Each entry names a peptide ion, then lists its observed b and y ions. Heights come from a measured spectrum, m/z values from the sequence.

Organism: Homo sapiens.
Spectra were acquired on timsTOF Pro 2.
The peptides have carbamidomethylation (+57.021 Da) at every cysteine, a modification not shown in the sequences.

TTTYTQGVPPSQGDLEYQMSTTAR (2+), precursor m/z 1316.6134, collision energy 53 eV
535.283  458 "y5" / 753.341  474 "b7" / 794.383  268 "y7" /
852.410  1000 "b8" / 949.463  47 "b9" / 1133.547  179 "b11" /
1261.606  200 "b12" / 1314.599  47 "y11" / 1318.627  300 "b13" /
1546.738  258 "b15"

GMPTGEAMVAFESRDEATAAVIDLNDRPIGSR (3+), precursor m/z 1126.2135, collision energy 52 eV
387.170  513 "b4" / 514.286  892 "y9(2+)" / 529.309  594 "y5" /
573.234  1000 "b6" / 644.271  649 "b7" / 677.875  874 "y12(2+)" /
685.410  81 "y6" / 834.955  649 "y16(2+)" / 899.476  694 "y17(2+)" /
1252.130  81 "y23(2+)" / 1546.259  558 "y29(2+)"

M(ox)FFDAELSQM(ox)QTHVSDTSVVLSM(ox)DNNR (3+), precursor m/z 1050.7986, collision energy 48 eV
295.111  338 "b2" / 403.205  419 "y3" / 442.180  405 "b3" /
628.244  329 "b5" / 665.267  338 "y5" / 757.286  1000 "b6" /
845.397  352 "y15(2+)" / 865.383  738 "y7" / 870.370  452 "b7" /
950.398  519 "b16(2+)" / 959.950  500 "y17(2+)" / 964.452  267 "y8" /
1033.468  614 "y18(2+)" / 1063.520  262 "y9" / 1097.497  424 "y19(2+)" /
1141.013  424 "y20(2+)" / 1143.506  405 "b20(2+)" / 1197.555  257 "y21(2+)" /
1262.076  319 "y22(2+)" / 1297.595  43 "y23(2+)" / 1366.627  43 "y12" /
1428.642  490 "y25(2+)"

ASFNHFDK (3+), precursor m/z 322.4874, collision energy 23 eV
262.140  971 "y2" / 330.659  941 "y5(2+)" / 409.208  649 "y3" /
447.709  1000 "y7(2+)" / 546.267  832 "y4" / 660.310  401 "y5" /
807.378  350 "y6"

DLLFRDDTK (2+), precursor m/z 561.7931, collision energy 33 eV
248.160  685 "y2" / 342.202  261 "b3" / 363.187  327 "y3" /
478.214  339 "y4" / 634.315  514 "y5" / 645.372  191 "b5" /
760.399  265 "b6" / 781.384  638 "y6" / 875.426  1000 "b7" /
894.468  506 "y7" / 976.473  214 "b8"